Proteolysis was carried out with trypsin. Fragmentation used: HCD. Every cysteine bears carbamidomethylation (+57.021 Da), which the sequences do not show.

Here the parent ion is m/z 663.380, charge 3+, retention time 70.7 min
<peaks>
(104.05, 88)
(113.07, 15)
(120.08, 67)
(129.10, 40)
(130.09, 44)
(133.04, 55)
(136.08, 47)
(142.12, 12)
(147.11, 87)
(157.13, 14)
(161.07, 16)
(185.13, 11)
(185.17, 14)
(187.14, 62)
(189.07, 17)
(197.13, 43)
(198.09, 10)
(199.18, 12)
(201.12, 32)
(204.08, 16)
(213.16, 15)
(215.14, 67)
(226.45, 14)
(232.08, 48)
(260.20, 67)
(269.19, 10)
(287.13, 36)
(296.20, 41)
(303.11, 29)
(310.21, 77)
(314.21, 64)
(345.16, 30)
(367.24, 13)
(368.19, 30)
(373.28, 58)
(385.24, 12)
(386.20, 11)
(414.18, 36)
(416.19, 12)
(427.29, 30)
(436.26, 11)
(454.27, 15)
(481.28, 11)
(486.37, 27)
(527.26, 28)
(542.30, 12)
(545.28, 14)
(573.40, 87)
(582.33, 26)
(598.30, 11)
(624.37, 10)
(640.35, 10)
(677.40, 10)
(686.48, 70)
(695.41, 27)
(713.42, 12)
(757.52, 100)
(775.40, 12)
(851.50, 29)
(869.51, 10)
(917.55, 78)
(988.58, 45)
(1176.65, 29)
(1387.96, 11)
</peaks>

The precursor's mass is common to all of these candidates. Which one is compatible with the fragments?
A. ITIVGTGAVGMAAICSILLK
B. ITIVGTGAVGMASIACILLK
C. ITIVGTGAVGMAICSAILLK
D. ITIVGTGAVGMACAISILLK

ITIVGTGAVGMACAISILLK, labeled D. The b and y ion matches total 13 for A, 12 for B, 12 for C and 15 for D.

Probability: 99%
What each peak is:
  757.52 y(7)
  104.05 immonium M
  147.11 y(1)
  573.40 y(5)
  917.55 y(8)
  310.21 b(3)-18
  686.48 y(6)
  215.14 b(2)
  260.20 y(2)
  314.21 int TIV
  187.14 y(3)(2+)
  373.28 y(3)
  133.04 immonium C(cam)
  232.08 int AC
  988.58 y(9)
  130.09 y(1)-17
  197.13 b(2)-18
  296.20 int TIV-18
  129.10 y(1)-18
  287.13 int GTGA
  201.12 int IS
  427.29 b(4)
  345.16 int CAI
  303.11 int ACA
  1176.65 y(11)
  851.50 b(10)-18
  486.37 y(4)
  695.41 b(8)-18
  189.07 int GM
  204.08 int AC-28
  161.07 int GM-28
  213.16 int IV
  185.17 int IV-28
  157.13 int AI-28
  713.42 b(8)
  385.24 int AISI
  185.13 int AI
  869.51 b(10)
  624.37 b(7)-18